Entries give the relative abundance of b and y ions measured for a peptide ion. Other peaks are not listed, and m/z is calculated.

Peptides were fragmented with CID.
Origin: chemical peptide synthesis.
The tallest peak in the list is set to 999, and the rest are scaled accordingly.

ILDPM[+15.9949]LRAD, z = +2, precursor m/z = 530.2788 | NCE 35
227.175=200 <b2>;
342.202=77 <b3>;
359.681=108 <y6++>;
361.183=31 <y3>;
417.195=77 <y7++>;
428.241=15 <b7++>;
463.760=999 <b8++>;
473.737=46 <y8++>;
474.267=108 <y4>;
718.355=154 <y6>;
833.382=768 <y7>;
926.513=169 <b8>;
946.466=31 <y8>

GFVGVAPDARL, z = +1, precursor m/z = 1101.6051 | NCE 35
359.240=999 <y3>;
531.293=41 <b6>;
571.320=102 <y5>;
642.357=61 <y6>;
798.447=82 <y8>;
814.409=41 <b9>;
897.515=41 <y9>;
970.510=428 <b10>

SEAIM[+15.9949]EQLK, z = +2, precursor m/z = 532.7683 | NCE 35
217.082=340 <b2>;
260.197=50 <y2>;
288.119=320 <b3>;
388.255=50 <y3>;
389.212=30 <y6++>;
401.203=130 <b4>;
424.731=330 <y7++>;
489.252=20 <y8++>;
517.298=150 <y4>;
548.238=50 <b5>;
664.333=539 <y5>;
677.281=30 <b6>;
777.417=350 <y6>;
805.340=60 <b7>;
848.455=999 <y7>;
918.424=160 <b8>

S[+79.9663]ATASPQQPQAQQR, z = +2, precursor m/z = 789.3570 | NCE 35
303.178=40 <y2>;
340.090=40 <b3>;
411.128=20 <b4>;
431.236=80 <y3>;
492.254=10 <y8++>;
498.160=90 <b5>;
502.273=100 <y4>;
540.781=440 <y9++>;
584.297=420 <y10++>;
619.815=140 <y11++>;
630.332=20 <y5>;
670.339=110 <y12++>;
705.858=20 <y13++>;
723.271=90 <b7>;
727.385=999 <y6>;
851.329=90 <b8>;
855.443=210 <y7>;
983.502=20 <y8>;
1076.441=10 <b10>;
1080.554=849 <y9>;
1147.478=20 <b11>;
1167.587=180 <y10>;
1238.624=20 <y11>;
1275.536=10 <b12>;
1403.595=10 <b13>

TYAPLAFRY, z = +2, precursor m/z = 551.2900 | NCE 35
182.081=110 <y1>;
265.118=450 <b2>;
335.190=20 <y5++>;
336.155=460 <b3>;
338.182=60 <y2>;
383.716=250 <y6++>;
419.235=559 <y7++>;
433.208=20 <b4>;
460.753=340 <b8++>;
485.251=130 <y3>;
556.288=40 <y4>;
617.329=70 <b6>;
669.372=40 <y5>;
764.398=40 <b7>;
766.425=999 <y6>;
837.462=559 <y7>;
920.499=230 <b8>

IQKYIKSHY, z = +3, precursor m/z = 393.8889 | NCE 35
182.081=180 <y1>;
242.150=125 <b2>;
267.637=28 <y4++>;
319.140=28 <y2>;
323.700=14 <b5++>;
324.179=125 <y5++>;
370.245=42 <b3>;
387.747=69 <b6++>;
406.172=125 <y3>;
469.758=958 <y7++>;
499.793=555 <b8++>;
533.308=999 <b4>;
534.267=527 <y4>;
646.392=14 <b5>;
647.351=55 <y5>;
810.414=97 <y6>

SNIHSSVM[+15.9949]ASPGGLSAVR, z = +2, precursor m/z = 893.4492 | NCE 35
315.166=16 <b3>;
345.224=48 <y3>;
422.238=32 <y9++>;
432.257=63 <y4>;
452.225=206 <b4>;
457.756=32 <y10++>;
472.219=63 <b9++>;
539.257=238 <b5>;
545.341=48 <y5>;
580.808=32 <y12++>;
592.772=48 <b12++>;
602.362=79 <y6>;
621.283=32 <b13++>;
624.324=63 <y13++>;
626.289=95 <b6>;
659.383=111 <y7>;
667.840=48 <y14++>;
677.825=63 <b14++>;
721.341=63 <b15++>;
725.358=222 <b7>;
736.370=460 <y15++>;
756.436=999 <y8>;
792.912=159 <y16++>;
806.393=48 <b17++>;
843.468=539 <y9>;
872.393=333 <b8>;
914.505=285 <y10>;
943.430=190 <b9>;
1030.462=254 <b10>;
1061.541=349 <y11>;
1127.515=79 <b11>;
1160.609=143 <y12>;
1184.536=95 <b12>;
1241.558=32 <b13>;
1247.641=317 <y13>;
1334.673=349 <y14>;
1354.642=95 <b14>;
1441.674=32 <b15>;
1471.732=48 <y15>;
1512.711=16 <b16>;
1611.780=79 <b17>

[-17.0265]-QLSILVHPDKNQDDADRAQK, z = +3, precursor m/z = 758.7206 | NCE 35
312.155=50 <b3>;
344.690=30 <y6++>;
346.208=20 <y3>;
387.729=10 <b7++>;
402.204=40 <y7++>;
425.239=410 <b4>;
436.255=10 <b8++>;
459.717=10 <y8++>;
502.310=190 <y4>;
538.324=470 <b5>;
557.816=20 <b10++>;
580.768=90 <y10++>;
614.838=20 <b11++>;
617.337=140 <y5>;
637.392=140 <b6>;
644.816=180 <y11++>;
678.867=110 <b12++>;
688.374=180 <y6>;
702.329=80 <y12++>;
736.381=170 <b13++>;
750.856=430 <y13++>;
774.451=230 <b7>;
793.894=120 <b14++>;
803.401=200 <y7>;
819.385=999 <y14++>;
829.413=20 <b15++>;
868.919=519 <y15++>;
871.504=20 <b8>;
886.926=90 <b16++>;
918.428=160 <y8>;
925.461=490 <y16++>;
964.977=60 <b17++>;
986.531=120 <b9>;
1000.495=70 <b18++>;
1025.519=30 <y18++>;
1046.486=50 <y9>;
1064.525=250 <b19++>;
1114.625=50 <b10>;
1160.529=60 <y10>;
1228.668=10 <b11>;
1288.624=50 <y11>;
1403.651=40 <y12>;
1471.754=20 <b13>;
1500.704=20 <y13>;
1586.781=10 <b14>

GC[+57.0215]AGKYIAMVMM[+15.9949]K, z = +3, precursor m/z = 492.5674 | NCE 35
147.113=10 <y1>;
213.098=60 <y3++>;
218.059=90 <b2>;
262.632=70 <y4++>;
289.096=60 <b3>;
294.148=60 <y2>;
319.142=20 <b6++>;
328.152=220 <y5++>;
346.118=20 <b4>;
363.671=300 <y6++>;
375.684=160 <b7++>;
411.202=360 <b8++>;
420.213=40 <y7++>;
425.189=310 <y3>;
474.213=320 <b5>;
476.723=240 <b9++>;
501.745=30 <y8++>;
524.257=370 <y4>;
526.257=260 <b10++>;
565.792=60 <y9++>;
591.777=30 <b11++>;
594.303=350 <y10++>;
629.821=999 <y11++>;
637.276=100 <b6>;
655.298=390 <y5>;
665.295=100 <b12++>;
709.837=30 <y12++>;
726.335=330 <y6>;
750.360=150 <b7>;
821.397=160 <b8>;
839.419=30 <y7>;
952.438=50 <b9>

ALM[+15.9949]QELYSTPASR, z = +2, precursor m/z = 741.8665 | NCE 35
262.151=30 <y2>;
332.164=30 <b3>;
333.188=20 <y3>;
430.241=999 <y4>;
460.222=30 <b4>;
531.289=490 <y5>;
589.265=200 <b5>;
618.321=749 <y6>;
649.806=380 <y11++>;
702.349=410 <b6>;
706.348=30 <y12++>;
781.384=729 <y7>;
865.412=549 <b7>;
894.468=380 <y8>;
952.444=260 <b8>;
1023.511=120 <y9>;
1053.492=270 <b9>;
1151.569=150 <y10>;
1221.582=30 <b11>;
1298.604=10 <y11>;
1308.614=20 <b12>

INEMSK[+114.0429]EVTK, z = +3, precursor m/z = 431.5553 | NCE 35
147.113=50 <y1>;
228.134=100 <b2>;
248.160=80 <y2>;
347.229=120 <y3>;
357.177=70 <b3>;
359.708=80 <y5++>;
403.224=220 <y6++>;
409.197=60 <b6++>;
468.745=90 <y7++>;
473.719=20 <b7++>;
476.271=160 <y4>;
488.217=40 <b4>;
523.253=30 <b8++>;
533.266=290 <y8++>;
573.777=60 <b9++>;
575.249=30 <b5>;
590.287=999 <y9++>;
718.409=20 <y5>;
805.441=40 <y6>;
936.482=20 <y7>

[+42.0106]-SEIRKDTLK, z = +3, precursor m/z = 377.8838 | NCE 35
130.050=160 <b1>;
130.602=20 <y2++>;
147.113=90 <y1>;
238.639=20 <y4++>;
259.092=30 <b2>;
260.197=30 <y2>;
264.642=30 <b4++>;
302.687=20 <y5++>;
328.690=180 <b5++>;
361.245=260 <y3>;
372.177=999 <b3>;
386.203=240 <b6++>;
437.279=490 <y7++>;
476.271=50 <y4>;
493.269=410 <b8++>;
501.801=490 <y8++>;
528.278=50 <b4>;
656.373=20 <b5>;
771.400=10 <b6>

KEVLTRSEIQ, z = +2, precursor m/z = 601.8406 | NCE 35
258.145=140 <b2>;
260.160=130 <y2>;
286.176=20 <b5++>;
357.213=120 <b3>;
389.203=30 <y3>;
423.738=20 <y7++>;
470.297=170 <b4>;
472.264=340 <b8++>;
473.272=20 <y8++>;
476.235=40 <y4>;
528.806=939 <b9++>;
537.793=470 <y9++>;
571.345=170 <b5>;
632.336=170 <y5>;
727.446=120 <b6>;
733.384=549 <y6>;
814.478=60 <b7>;
846.468=639 <y7>;
943.521=380 <b8>;
945.536=999 <y8>;
1056.605=959 <b9>;
1074.579=939 <y9>

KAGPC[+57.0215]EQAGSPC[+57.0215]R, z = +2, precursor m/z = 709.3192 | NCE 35
335.150=54 <y2>;
354.214=91 <b4>;
386.176=73 <b7++>;
432.202=944 <y3>;
514.244=54 <b5>;
519.234=381 <y4>;
532.716=36 <y9++>;
542.248=36 <b11++>;
576.256=999 <y5>;
581.242=781 <y10++>;
609.753=527 <y11++>;
622.263=54 <b12++>;
643.287=436 <b6>;
645.272=818 <y12++>;
647.293=763 <y6>;
771.345=182 <b7>;
775.352=726 <y7>;
842.383=236 <b8>;
899.404=91 <b9>;
904.394=400 <y8>;
986.436=472 <b10>;
1064.425=182 <y9>;
1161.478=454 <y10>;
1218.499=854 <y11>;
1243.519=127 <b12>;
1289.536=581 <y12>